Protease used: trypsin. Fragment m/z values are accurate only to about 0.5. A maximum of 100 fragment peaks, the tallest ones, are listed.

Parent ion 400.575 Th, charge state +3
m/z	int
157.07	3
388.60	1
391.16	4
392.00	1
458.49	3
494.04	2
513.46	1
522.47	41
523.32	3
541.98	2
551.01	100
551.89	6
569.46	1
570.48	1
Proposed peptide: VGGAAQTNIIKK
Conf.: strong, 90%
Modifications: none
Matched intensity: 87%
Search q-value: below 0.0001
Ions assigned: 551.01 = y11^2; 522.47 = y10^2; 458.49 = y8^2; 157.07 = b2; 541.98 = y11-H2O^2